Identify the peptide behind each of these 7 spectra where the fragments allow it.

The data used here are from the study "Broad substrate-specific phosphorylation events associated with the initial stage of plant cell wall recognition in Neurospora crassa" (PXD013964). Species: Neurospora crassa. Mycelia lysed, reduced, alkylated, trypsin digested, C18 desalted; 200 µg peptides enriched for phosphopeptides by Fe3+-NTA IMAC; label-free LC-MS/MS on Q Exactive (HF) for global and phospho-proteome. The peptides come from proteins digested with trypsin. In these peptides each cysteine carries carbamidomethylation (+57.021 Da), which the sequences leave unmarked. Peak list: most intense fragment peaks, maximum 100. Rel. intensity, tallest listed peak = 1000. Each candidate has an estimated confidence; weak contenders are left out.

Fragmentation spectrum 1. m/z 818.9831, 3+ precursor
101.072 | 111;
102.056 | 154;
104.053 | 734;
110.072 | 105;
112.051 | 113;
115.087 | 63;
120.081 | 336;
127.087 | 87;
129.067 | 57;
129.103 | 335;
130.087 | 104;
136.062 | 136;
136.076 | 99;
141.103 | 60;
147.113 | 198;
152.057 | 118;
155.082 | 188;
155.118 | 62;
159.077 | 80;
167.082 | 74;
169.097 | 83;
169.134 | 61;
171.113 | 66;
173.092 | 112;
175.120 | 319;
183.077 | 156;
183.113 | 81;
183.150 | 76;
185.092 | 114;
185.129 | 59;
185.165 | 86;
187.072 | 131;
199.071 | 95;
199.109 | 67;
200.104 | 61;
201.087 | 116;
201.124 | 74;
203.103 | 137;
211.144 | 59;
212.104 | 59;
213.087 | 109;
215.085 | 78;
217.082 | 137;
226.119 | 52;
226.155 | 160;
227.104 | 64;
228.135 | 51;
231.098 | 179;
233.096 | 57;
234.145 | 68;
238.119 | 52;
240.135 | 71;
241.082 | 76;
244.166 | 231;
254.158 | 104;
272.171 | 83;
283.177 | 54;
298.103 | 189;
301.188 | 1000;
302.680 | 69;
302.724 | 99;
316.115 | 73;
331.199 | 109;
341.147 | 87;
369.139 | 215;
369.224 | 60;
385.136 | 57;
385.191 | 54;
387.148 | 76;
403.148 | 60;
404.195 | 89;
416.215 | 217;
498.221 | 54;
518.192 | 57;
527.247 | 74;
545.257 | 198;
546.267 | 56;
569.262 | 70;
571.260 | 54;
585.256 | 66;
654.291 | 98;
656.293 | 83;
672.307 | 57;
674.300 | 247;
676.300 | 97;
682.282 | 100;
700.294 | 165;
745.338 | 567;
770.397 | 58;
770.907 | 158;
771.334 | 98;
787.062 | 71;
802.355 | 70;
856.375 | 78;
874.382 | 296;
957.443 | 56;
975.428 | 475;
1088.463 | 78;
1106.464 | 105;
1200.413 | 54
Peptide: EADAMS[Phospho]IADTDM[Oxidation]MTEAEEDGPK selected as M+2 (tentative) or EADAMSIADT[Phospho]DM[Oxidation]MTEAEEDGPK selected as M+2 (doubtful)
Fragment matches for the leading candidate:
102.056: a1
104.053: immonium M
127.087: int GP-CO
129.103: y1-H2O
130.087: y1-NH3
147.113: y1
155.082: int GP
159.077: int AD-CO
173.092: a2
183.077: b2-H2O
185.129: int IA
187.072: int AD
199.071: int DT-H2O
201.087: b2
203.103: int TE-CO
213.087: int TE-H2O
215.085: int MT-H2O
217.082: int DT
226.155: y2-H2O
231.098: int TE
233.096: int MT
244.166: y2
283.177: y3-H2O
298.103: b3-H2O
301.188: y3
316.115: b3
369.139: b4-H2O
387.148: b4
403.148: int ADTD
416.215: y4
518.192: b5
527.247: y5-H2O
545.257: y5
656.293: y6-H2O
674.300: y6
700.294: b7-H3PO4
745.338: y7
771.334: b8-H3PO4
856.375: y8-H2O
874.382: y8
975.428: y9
1088.463: y10-H2O
1106.464: y10
1200.413: b11

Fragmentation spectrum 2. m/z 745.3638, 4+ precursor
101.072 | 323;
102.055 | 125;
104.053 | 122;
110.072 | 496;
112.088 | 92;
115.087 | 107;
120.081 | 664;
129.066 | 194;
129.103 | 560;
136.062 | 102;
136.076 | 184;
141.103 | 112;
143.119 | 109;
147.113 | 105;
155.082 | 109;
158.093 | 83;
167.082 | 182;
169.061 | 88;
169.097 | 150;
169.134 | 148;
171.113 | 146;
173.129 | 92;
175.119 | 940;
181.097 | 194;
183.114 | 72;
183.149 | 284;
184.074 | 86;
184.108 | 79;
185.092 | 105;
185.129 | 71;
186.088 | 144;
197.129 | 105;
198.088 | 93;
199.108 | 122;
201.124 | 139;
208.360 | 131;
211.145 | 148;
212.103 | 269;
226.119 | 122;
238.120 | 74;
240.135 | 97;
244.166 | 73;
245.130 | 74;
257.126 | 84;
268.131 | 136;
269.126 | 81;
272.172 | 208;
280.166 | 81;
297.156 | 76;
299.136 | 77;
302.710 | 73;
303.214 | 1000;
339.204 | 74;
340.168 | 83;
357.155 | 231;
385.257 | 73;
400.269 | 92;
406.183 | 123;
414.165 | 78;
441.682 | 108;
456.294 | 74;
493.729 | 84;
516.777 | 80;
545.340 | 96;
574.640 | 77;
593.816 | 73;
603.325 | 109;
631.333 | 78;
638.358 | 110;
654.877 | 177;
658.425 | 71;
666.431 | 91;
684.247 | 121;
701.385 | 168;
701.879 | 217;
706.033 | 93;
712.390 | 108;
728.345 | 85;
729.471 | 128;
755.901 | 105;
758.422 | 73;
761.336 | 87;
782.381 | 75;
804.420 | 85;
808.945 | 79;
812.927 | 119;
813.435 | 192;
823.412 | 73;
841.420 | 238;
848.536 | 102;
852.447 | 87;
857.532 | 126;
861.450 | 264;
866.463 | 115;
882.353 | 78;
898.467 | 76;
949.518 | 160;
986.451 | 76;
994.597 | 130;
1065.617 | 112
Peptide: LGHSEFGLPIQSAAPSTPGT[Phospho]PVDSTFKR selected as M+1 (doubtful)
Fragment matches:
101.072: immonium Q
102.055: immonium E
110.072: immonium H
112.088: immonium R-NH3
120.081: immonium F
143.119: a2
158.093: y1-NH3
171.113: b2
175.119: y1
240.135: int AAP
303.214: y2
339.204: int PIQ
516.777: y9-H3PO4^2+
593.816: y11-H3PO4^2+
638.358: y5
728.345: b7
823.412: b8-H2O
841.420: b8
852.447: y7
949.518: y8

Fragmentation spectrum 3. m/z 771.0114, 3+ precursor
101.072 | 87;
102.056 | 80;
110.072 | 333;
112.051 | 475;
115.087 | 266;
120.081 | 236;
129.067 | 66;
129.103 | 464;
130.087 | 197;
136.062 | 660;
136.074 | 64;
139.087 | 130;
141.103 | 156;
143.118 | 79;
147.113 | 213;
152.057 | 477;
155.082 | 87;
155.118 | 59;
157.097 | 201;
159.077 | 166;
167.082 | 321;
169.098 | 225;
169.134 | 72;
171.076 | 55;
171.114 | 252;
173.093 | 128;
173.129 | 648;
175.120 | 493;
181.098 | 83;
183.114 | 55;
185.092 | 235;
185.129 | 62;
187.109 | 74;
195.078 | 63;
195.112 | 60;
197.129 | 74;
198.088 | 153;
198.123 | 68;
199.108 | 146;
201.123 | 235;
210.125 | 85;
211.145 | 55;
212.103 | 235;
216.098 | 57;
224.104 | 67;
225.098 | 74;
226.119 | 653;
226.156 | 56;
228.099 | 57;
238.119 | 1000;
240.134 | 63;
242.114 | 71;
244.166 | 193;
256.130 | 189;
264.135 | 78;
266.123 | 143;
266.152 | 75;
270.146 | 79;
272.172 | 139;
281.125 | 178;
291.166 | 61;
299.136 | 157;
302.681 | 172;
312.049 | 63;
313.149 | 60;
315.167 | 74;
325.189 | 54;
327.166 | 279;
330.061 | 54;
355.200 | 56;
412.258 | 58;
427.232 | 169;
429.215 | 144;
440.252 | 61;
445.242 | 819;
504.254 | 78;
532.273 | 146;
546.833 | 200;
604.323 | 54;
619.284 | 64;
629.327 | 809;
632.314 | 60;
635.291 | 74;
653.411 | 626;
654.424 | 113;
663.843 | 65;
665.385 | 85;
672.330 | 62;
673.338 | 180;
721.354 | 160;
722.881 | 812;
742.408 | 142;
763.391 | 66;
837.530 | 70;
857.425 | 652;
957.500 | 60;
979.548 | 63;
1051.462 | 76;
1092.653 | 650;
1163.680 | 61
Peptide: SLS[Phospho]TASEHSTSNAGSALPSPGSGK selected as M+1 (doubtful) or SLST[Phospho]ASEHSTSNAGSALPSPGSGK selected as M+1 (doubtful) or SLSTAS[Phospho]EHSTSNAGSALPSPGSGK selected as M+1 (doubtful) or SLSTASEHSTS[Phospho]NAGSALPSPGSGK selected as M+1 (doubtful)
Fragment matches for the leading candidate:
102.056: immonium E
110.072: immonium H
129.103: y1-H2O
130.087: y1-NH3
147.113: y1
173.129: a2
183.114: b2-H2O
187.109: y2-NH3
198.088: int AGS-H2O
201.123: b2
216.098: int AGS
224.104: int SPG-H2O
242.114: int SPG
270.146: b3-H3PO4
291.166: y3
299.136: int PGSG
315.167: y7^2+
427.232: y5-H2O
445.242: y5
532.273: y6
629.327: y7
742.408: y8
957.500: y11

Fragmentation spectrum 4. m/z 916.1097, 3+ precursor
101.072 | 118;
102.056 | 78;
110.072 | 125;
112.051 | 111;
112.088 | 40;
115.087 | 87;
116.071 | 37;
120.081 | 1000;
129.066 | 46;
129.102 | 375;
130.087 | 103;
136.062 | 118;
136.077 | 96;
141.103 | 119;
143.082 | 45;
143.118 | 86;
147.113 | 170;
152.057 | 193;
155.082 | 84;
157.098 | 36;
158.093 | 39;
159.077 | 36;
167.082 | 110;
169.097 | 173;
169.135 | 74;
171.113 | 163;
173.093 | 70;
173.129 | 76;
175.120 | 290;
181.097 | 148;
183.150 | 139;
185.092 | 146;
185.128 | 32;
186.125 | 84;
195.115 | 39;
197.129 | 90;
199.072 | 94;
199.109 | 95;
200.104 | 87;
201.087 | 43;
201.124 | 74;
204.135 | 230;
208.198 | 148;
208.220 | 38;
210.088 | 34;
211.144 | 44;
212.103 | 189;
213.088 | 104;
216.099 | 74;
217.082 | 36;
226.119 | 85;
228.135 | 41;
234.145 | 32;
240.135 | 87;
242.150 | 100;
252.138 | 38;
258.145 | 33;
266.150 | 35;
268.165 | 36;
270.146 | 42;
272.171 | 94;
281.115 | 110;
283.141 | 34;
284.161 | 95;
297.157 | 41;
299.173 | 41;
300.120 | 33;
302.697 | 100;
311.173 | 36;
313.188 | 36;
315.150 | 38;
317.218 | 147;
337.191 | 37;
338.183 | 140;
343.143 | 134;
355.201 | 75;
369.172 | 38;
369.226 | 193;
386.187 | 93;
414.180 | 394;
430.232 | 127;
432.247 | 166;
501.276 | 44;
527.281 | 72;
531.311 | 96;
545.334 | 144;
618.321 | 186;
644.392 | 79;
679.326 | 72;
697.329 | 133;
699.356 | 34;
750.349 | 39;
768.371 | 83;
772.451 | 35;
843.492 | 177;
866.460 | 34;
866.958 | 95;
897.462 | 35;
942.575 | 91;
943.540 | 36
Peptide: AASMAPS[Phospho]VAP[Oxidation]TFSTTDTAVAQIVDIGK selected as M+1 (tentative) or AASM[Oxidation]APSVAPTFSTTDT[Phospho]AVAQIVDIGK selected as M+1 (doubtful) or AAS[Phospho]M[Oxidation]APSVAPTFSTTDTAVAQIVDIGK selected as M+1 (doubtful) or AASM[Oxidation]APSVAPTFSTT[Phospho]DTAVAQIVDIGK selected as M+1 (doubtful)
Fragment matches for the leading candidate:
101.072: immonium Q
115.087: a2
120.081: immonium F
129.102: y1-H2O
130.087: y1-NH3
143.082: b2
147.113: y1
186.125: y2-H2O
204.135: y2
212.103: b3-H2O
242.150: int AVA
284.161: int VAP[Oxidation]
299.173: int VAQ
313.188: int AQI
317.218: y3
343.143: b4-H2O
414.180: b5-H2O
432.247: y4
531.311: y5
644.392: y6
697.329: b8-H3PO4
768.371: b9-H3PO4
772.451: y7
843.492: y8
942.575: y9

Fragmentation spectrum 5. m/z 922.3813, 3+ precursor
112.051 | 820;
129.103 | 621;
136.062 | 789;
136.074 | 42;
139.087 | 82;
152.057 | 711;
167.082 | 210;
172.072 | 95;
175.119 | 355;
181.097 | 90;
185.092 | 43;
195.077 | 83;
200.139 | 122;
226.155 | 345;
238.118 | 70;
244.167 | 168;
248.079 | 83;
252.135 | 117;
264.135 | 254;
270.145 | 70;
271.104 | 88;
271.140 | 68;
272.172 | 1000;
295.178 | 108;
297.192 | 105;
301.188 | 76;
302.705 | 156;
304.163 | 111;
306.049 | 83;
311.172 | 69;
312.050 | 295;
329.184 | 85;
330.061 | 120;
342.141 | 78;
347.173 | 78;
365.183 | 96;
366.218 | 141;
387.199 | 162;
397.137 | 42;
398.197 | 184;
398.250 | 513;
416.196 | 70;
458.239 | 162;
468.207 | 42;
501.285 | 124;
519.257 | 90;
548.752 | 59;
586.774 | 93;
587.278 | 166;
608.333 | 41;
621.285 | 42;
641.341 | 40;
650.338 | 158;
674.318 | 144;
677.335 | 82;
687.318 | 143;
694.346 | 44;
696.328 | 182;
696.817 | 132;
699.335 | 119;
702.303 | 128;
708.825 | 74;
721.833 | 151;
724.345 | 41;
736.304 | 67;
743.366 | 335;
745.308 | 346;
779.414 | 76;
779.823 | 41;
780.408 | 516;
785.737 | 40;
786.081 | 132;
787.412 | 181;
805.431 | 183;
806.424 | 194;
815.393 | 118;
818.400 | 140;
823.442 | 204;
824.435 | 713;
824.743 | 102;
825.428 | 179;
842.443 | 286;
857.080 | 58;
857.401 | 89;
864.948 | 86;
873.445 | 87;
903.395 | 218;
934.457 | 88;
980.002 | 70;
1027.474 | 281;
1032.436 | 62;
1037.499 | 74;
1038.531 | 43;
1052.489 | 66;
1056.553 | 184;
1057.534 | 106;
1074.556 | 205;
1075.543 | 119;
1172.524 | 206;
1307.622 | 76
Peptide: KAES[Phospho]PLS[Phospho]DAAAS[Phospho]PKPTAPGPSS[Phospho]PGPK (tentative) or KAES[Phospho]PLS[Phospho]DAAAS[Phospho]PKPT[Phospho]APGPSSPGPK (doubtful) or KAES[Phospho]PLS[Phospho]DAAAS[Phospho]PKPTAPGPS[Phospho]SPGPK (doubtful)
Fragment matches for the leading candidate:
129.103: y1-H2O
200.139: b2
226.155: y2-H2O
244.167: y2
301.188: y3
311.172: b3-H2O
329.184: b3
398.197: b4-H3PO4
586.774: y12^2+
608.333: b6-H3PO4
699.335: y14^2+
805.431: y9-H3PO4
903.395: y9
1032.436: b10-H3PO4
1074.556: y12-H3PO4
1172.524: y12

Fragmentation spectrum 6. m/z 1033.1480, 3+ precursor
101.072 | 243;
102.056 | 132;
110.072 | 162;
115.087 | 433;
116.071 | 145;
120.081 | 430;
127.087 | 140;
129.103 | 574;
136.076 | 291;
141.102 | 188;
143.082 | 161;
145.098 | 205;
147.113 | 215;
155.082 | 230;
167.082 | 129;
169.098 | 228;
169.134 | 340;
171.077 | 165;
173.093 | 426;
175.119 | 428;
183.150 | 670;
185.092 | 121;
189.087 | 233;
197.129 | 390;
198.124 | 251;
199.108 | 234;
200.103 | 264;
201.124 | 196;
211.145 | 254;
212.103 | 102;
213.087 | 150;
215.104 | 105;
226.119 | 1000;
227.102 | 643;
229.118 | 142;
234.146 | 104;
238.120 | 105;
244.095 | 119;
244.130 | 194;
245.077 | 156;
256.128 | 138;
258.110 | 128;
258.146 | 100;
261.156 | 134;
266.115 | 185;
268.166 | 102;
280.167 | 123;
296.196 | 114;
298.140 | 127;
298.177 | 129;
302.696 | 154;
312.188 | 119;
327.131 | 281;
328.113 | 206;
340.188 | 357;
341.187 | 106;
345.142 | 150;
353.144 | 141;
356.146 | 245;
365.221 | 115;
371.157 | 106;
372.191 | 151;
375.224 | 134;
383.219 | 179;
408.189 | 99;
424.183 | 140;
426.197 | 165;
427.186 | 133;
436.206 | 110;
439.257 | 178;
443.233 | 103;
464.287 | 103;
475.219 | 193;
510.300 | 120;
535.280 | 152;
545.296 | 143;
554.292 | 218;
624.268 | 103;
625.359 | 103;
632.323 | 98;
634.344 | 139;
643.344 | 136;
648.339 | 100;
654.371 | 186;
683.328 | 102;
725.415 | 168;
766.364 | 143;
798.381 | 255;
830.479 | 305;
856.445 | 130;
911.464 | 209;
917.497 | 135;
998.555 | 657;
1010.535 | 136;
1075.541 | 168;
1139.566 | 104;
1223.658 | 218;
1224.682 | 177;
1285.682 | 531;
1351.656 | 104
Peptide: TAAQFSVSPSTFQSPISS[Phospho]SSFM[Oxidation]ASALAHR selected as M+1 (doubtful) or TAAQFSVSPSTFQSPIS[Phospho]SSSFM[Oxidation]ASALAHR selected as M+1 (doubtful) or TAAQFSVSPSTFQS[Phospho]PISSSSFM[Oxidation]ASALAHR selected as M+1 (doubtful) or TAAQFSVSPSTFQSPISSS[Phospho]SFM[Oxidation]ASALAHR selected as M+1 (doubtful)
Fragment matches for the leading candidate:
101.072: immonium Q
110.072: immonium H
120.081: immonium F
145.098: a2
155.082: b2-H2O
173.093: b2
175.119: y1
226.119: b3-H2O
244.130: b3
372.191: b4
383.219: y3
654.371: y6
725.415: y7

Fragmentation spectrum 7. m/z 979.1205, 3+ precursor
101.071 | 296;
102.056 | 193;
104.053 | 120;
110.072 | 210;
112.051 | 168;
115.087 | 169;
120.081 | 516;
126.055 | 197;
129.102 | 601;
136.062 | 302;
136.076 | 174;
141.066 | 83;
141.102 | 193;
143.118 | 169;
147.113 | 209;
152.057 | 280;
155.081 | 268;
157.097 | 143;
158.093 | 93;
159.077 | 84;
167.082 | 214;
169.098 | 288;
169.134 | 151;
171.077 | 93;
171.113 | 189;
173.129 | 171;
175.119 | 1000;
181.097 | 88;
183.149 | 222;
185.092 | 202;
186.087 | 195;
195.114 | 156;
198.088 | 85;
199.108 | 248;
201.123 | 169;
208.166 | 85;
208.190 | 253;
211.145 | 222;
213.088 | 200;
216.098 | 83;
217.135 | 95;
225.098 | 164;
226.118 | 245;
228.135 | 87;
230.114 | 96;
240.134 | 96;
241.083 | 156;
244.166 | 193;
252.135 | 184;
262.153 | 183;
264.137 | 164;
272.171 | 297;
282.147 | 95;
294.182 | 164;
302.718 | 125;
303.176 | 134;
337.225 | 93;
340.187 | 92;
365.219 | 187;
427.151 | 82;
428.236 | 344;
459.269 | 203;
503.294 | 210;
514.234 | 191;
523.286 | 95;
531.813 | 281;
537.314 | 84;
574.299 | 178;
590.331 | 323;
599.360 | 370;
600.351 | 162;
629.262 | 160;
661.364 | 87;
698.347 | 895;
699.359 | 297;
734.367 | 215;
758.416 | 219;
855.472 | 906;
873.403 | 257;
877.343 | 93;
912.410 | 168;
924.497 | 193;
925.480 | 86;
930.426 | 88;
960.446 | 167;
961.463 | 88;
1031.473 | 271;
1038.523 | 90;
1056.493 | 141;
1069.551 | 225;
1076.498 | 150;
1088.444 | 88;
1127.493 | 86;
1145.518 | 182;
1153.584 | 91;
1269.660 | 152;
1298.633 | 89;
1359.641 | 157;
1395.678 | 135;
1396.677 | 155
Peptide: PFGPDDSLTGSAILGGAQDNS[Phospho]PPASSLQR (fairly confident)
Chemical formula: C121H192N35O48P | Mass error: +0.0 ppm | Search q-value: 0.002 | Order not fixed by the main ion series: P1-D5, S7-T9, G10-A12, I13-S21, S26-L27
Fragment matches:
101.071: immonium Q
120.081: immonium F
158.093: y1-NH3
175.119: y1
186.087: int GGA
198.088: int GSA-H2O
216.098: int GSA
217.135: a2
228.135: int LGG
303.176: y2
428.236: y8^2+
503.294: y4
514.234: b5
590.331: y5
629.262: b6
661.364: y6
758.416: y7
855.472: y8
912.410: b9-H2O
924.497: y9-H3PO4
930.426: b9
1038.523: y10-H3PO4
1127.493: b12-H2O
1145.518: b12